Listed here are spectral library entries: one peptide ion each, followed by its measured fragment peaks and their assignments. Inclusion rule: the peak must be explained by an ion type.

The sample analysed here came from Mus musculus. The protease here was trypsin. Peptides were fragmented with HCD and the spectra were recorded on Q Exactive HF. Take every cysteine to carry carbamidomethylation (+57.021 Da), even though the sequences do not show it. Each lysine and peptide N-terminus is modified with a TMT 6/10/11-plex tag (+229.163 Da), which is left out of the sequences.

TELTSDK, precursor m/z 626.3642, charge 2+
230.170 : 100 whole tag
303.222 : 8 a(1)
331.217 : 8 b(1)
376.275 : 32 y(1)
432.266 : 9 a(2)
460.260 : 20 b(2)
491.303 : 5 y(2)
545.350 : 4 a(3)
573.345 : 8 b(3)
578.336 : 8 y(3)
674.393 : 4 b(4)
679.384 : 7 y(4)
792.466 : 5 y(5)
876.451 : 11 b(6)
Conf.: firm

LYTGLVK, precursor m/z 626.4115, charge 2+
136.076 : 9 immonium Y
230.170 : 100 whole tag
272.161 : 2 internal-TGL
315.259 : 18 a(1)
343.254 : 25 b(1)
376.276 : 33 y(1)
475.344 : 9 y(2)
478.323 : 3 a(2)
506.317 : 11 b(2)
579.371 : 2 a(3)
588.428 : 2 y(3)
607.365 : 8 b(3)
645.450 : 10 y(4)
664.386 : 13 b(4)
746.498 : 7 y(5)
749.475 : 7 a(5)
777.471 : 12 b(5)
876.541 : 3 b(6)
909.559 : 7 y(6)
Conf.: firm

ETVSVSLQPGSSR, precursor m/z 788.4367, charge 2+
155.082 : 10 internal-PG
158.092 : 9 y(1)-NH3
173.129 : 7 internal-TV-CO
175.119 : 20 y(1)
201.123 : 6 internal-TV
230.170 : 100 whole tag
242.114 : 7 internal-PGS
245.124 : 6 y(2)-NH3
274.140 : 6 internal-SVS
331.218 : 25 a(1)
359.212 : 32 b(1)
432.266 : 10 a(2)
460.260 : 29 b(2)
486.231 : 30 y(5)-NH3
503.257 : 29 y(5)
531.334 : 7 a(3)
559.329 : 16 b(3)
614.289 : 7 y(6)-NH3
618.366 : 4 a(4)
628.351 : 11 b(4)-H2O
646.361 : 31 b(4)
717.434 : 8 a(5)
727.419 : 10 b(5)-H2O
744.400 : 4 y(7)
745.430 : 15 b(5)
814.450 : 14 b(6)-H2O
831.432 : 12 y(8)
832.464 : 25 b(6)
927.535 : 10 b(7)-H2O
930.499 : 4 y(9)
1017.534 : 14 y(10)
1073.607 : 5 b(8)
1116.600 : 8 y(11)
1217.646 : 14 y(12)
Conf.: good